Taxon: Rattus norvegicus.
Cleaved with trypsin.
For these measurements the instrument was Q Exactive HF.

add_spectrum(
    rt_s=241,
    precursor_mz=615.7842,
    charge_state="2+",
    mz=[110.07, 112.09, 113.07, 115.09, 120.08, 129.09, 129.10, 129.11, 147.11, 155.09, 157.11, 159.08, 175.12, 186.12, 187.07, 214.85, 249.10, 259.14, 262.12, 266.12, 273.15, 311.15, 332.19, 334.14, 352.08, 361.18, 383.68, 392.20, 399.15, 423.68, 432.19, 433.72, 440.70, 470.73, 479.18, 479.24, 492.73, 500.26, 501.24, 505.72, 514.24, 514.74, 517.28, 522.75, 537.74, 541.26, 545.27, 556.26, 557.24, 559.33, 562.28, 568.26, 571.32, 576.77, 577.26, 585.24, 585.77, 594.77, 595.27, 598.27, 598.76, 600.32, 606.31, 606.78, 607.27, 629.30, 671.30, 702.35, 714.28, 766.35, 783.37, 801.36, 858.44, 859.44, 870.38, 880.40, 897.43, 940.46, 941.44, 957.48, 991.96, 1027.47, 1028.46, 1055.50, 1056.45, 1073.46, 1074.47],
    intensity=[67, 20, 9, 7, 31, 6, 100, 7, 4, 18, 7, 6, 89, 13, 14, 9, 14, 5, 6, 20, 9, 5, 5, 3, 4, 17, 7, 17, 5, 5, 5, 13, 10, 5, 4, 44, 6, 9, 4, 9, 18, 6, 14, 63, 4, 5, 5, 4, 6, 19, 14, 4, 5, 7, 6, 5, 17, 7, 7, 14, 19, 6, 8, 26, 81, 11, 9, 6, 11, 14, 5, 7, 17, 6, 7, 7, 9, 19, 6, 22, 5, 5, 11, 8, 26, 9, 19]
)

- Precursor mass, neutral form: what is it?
  1229.554 Da, i.e. (m/z − 1.00728) × 2.

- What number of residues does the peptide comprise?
  Number of residues: 10.

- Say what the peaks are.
  175.12 (y1), 361.18 (y3), 517.28 (y4), 392.20 (y6++), 897.43 (y7), 522.75 (y8++), 187.07 (b2), 334.14 (b3), 585.24 (b5), 714.28 (b6), 870.38 (b7), 1056.45 (b9), 157.11 (y1-H2O), 500.26 (y4-NH3), 629.30 (y5-NH3), 766.35 (y6-NH3), 383.68 (y6-NH3++), 880.40 (y7-NH3), 440.70 (y7-NH3++), 1027.47 (y8-NH3), 514.24 (y8-NH3++), 159.08 (a2), 557.24 (a5), 1028.46 (a9), 606.78 (p-H2O++), 607.27 (p-NH3++), 262.12 (int(FN)), 110.07 (immonium H), 112.09 (immonium R-NH3), 120.08 (immonium F), 129.11 (immonium R)

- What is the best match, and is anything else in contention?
  GEFNHERGER - 0.99
Probable co-eluting peptide: SGKPGEDVRER (2+), giving 273.15 (b3), 559.33 (y4), 671.30 (b7), 957.48 (y8), 1055.50 (b10)